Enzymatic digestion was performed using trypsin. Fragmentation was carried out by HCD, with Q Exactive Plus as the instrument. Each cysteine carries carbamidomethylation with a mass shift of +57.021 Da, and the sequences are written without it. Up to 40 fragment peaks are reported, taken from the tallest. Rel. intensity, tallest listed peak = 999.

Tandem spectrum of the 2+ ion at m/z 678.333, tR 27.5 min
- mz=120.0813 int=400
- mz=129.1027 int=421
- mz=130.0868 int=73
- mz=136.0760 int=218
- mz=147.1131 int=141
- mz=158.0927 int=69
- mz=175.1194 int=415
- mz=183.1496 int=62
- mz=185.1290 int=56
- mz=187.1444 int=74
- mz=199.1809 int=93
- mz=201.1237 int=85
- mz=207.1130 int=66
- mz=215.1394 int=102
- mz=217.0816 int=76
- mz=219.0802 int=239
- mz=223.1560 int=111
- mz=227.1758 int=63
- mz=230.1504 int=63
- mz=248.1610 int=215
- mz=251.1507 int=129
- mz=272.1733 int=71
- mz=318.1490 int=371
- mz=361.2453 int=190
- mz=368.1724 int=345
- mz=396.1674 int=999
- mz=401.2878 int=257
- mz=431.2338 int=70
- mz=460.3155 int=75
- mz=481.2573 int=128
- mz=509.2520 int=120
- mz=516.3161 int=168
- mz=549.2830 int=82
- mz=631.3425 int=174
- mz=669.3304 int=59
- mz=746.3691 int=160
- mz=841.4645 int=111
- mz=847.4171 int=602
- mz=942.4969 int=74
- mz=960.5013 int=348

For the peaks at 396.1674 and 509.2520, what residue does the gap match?
Difference 113.0846, in line with leucine or isoleucine (L/I) (residue mass 113.0841).

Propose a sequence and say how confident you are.
[Gln->pyro-Glu]-QFHLTDDDLLR
Reliability: 99%

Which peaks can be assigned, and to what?
* 396.1674 = b3
* 847.4171 = y7
* 175.1194 = y1
* 120.0813 = imm(F)
* 960.5013 = y8
* 368.1724 = a3
* 401.2878 = y3
* 631.3425 = y5
* 516.3161 = y4
* 746.3691 = y6
* 251.1507 = internal HL
* 481.2573 = a4
* 509.2520 = b4
* 223.1560 = internal HL-CO
* 215.1394 = internal LT
* 199.1809 = internal LL-CO
* 549.2830 = y9²⁺
* 217.0816 = internal TD
* 942.4969 = y8-H2O
* 187.1444 = internal LT-CO
* 158.0927 = y1-NH3
* 227.1758 = internal LL
* 669.3304 = precursor-H2O²⁺

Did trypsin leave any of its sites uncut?
No missed cleavages.

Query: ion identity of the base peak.
It is b3 at m/z 396.1674: the first 3 residues (QFH), charge 1+.